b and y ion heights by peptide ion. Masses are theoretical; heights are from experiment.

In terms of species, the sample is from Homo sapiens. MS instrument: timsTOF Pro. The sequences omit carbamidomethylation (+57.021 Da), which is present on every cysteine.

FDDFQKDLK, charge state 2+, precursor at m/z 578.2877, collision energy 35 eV
260.1969	113	y2
375.2238	268	y3
378.1296	999	b3
503.3188	233	y4
525.1980	205	b4
631.3774	32	y5
653.2566	173	b5
778.4457	413	y6
893.4727	258	y7
896.3785	297	b7
1008.4996	357	y8
1009.4625	212	b8

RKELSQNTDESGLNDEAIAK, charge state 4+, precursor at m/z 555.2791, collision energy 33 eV
371.7140	571	b6²⁺
402.2711	268	y4
527.3300	405	b4
531.3137	228	y5
536.7727	999	b9²⁺
601.2940	434	b10²⁺
646.3406	577	y6
742.4206	308	b6
760.3835	434	y7
856.4636	57	b7
930.4891	217	y9
957.5112	525	b8

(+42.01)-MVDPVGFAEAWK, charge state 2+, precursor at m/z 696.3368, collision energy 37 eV
273.1267	681	b2
404.2292	401	y3
485.2065	681	b4
533.2719	659	y4
604.3090	999	y5
751.3774	583	y6
808.3988	923	y7
907.4672	250	y8
1004.5200	628	y9
1119.5470	363	y10

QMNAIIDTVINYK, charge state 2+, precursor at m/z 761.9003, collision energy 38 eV
260.1064	637	b2
310.1761	618	y2
374.1493	462	b3
424.2191	999	y3
445.1864	331	b4
537.3031	287	y4
558.2704	593	b5
636.3715	543	y5
671.3545	206	b6
737.4192	443	y6
852.4462	169	y7
965.5302	281	y8
1078.6143	56	y9
1149.6514	631	y10
1263.6943	512	y11
1394.7349	425	y12